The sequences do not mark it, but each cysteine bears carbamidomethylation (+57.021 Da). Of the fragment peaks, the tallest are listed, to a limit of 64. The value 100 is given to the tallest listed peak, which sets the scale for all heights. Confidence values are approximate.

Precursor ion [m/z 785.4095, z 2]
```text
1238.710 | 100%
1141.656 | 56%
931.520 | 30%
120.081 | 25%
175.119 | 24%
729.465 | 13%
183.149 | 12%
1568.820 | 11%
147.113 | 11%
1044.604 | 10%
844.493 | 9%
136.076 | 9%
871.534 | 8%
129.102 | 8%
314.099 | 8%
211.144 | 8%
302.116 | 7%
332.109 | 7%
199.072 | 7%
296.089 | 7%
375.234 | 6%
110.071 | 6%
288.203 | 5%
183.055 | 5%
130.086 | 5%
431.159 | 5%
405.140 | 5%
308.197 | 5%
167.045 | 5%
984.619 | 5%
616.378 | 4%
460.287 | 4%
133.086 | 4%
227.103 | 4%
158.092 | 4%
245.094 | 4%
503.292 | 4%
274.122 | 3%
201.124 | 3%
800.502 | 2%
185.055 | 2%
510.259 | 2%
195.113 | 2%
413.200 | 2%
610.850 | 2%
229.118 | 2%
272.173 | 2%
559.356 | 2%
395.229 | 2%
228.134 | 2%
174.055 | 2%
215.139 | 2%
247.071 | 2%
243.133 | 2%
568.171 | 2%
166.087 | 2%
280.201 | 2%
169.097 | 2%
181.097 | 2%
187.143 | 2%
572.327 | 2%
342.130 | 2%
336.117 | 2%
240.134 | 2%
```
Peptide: (fo)-SSEPPLSDLLQSLR - moderate
Assignments: 158.09 -> y1-NH3, 175.12 -> y1, 183.15 -> int PL-CO, 185.06 -> b2-H2O, 195.11 -> int PP, 201.12 -> int LS, 211.14 -> int PL, 227.10 -> int EP, 229.12 -> int DL, 288.20 -> y2, 308.20 -> int PPL, 314.10 -> b3-H2O, 332.11 -> b3, 375.23 -> y3, 395.23 -> int PPLS, 413.20 -> int PLSD, 503.29 -> y4, 510.26 -> int PPLSD, 610.85 -> y11-H2O^2+, 616.38 -> y5, 729.47 -> y6, 844.49 -> y7, 931.52 -> y8, 1044.60 -> y9, 1141.66 -> y10, 1238.71 -> y11

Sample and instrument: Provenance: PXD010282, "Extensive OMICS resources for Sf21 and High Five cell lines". The study covers Spodoptera frugiperda and Trichoplusia ni. Conditions of this sample: strain: Sf21; material: cells; extract: tryptic peptides, high pH reversed-phase prefractionated; method: MaxQuant Andromeda peak list, HCD FTMS. Proteolysis was carried out with trypsin. These are deconvoluted peaks, so an ion of higher charge, the precursor included, can appear at its 1+ m/z.